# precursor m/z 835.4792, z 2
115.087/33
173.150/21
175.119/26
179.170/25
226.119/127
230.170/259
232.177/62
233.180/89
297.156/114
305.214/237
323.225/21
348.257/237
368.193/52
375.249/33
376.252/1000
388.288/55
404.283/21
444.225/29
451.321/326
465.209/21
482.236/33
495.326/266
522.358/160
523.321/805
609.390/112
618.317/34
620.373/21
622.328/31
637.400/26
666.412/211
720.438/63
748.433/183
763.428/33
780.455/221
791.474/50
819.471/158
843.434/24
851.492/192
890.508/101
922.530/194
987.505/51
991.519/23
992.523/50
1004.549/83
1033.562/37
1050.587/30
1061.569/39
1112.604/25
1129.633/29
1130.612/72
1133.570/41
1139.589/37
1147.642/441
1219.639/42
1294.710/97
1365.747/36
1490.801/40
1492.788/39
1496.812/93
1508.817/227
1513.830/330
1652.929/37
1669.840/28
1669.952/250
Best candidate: [TMTpro]-AFPQAANGSAK[TMTpro] - very strong, 99%
Mass error: -0.4 ppm; Matched intensity: 76%; Bond coverage: 10 of 10; Organism: Homo sapiens; Precursor neutral mass: 1668.944 Da
Ions assigned: 376.252 (b1), 523.321 (b2), 1147.642 (y9), 451.321 (y1), 495.326 (a2), 1669.952 (p), 305.214 (intact tag), 348.257 (a1), 780.455 (y5), 666.412 (y4), 922.530 (y7), 851.492 (y6), 748.433 (b4), 522.358 (y2), 819.471 (b5), 226.119 (internal-PQ), 297.156 (internal-PQA), 609.390 (y3), 890.508 (b6), 1294.710 (y10), 1004.549 (b7), 720.438 (a4), 368.193 (internal-PQAA), 791.474 (a5), 1219.639 (b10), 1061.569 (b8), 1033.562 (y8-NH3), 763.428 (y5-NH3), 482.236 (internal-PQAAN), 1050.587 (y8), 444.225 (internal-FPQA), 1129.633 (y9-H2O), 620.373 (b3)

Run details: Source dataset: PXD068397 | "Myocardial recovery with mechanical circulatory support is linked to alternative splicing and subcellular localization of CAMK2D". Taxonomy: Homo sapiens. Cleaved with trypsin. Data were collected on Q Exactive HF-X. The software merged each recognised isotope cluster into one peak at charge 1.